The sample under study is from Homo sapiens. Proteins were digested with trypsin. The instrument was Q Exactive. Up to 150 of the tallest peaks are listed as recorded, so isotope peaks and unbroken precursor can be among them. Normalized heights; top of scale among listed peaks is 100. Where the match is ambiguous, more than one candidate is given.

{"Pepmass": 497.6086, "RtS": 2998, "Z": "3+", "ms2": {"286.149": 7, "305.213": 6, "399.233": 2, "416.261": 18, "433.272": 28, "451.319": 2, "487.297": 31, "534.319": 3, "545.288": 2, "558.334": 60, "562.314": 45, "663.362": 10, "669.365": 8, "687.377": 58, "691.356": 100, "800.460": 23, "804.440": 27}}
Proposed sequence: (tmtpro)-QEELEAALQR (near certain, 99%)
Modifications: a TMTpro tag on the N-terminus | Bonds covered: 7 of 9 | Taxon: Homo sapiens | Stretches of unproven order: L8-R10
Interpreted peaks: 286.149 = y2-NH3; 305.213 = whole tag; 399.233 = y3-NH3; 416.261 = y3; 433.272 = b1; 487.297 = y4; 534.319 = a2; 545.288 = b2-NH3; 558.334 = y5; 562.314 = b2; 663.362 = a3; 669.365 = y6-H2O; 687.377 = y6; 691.356 = b3; 800.460 = y7; 804.440 = b4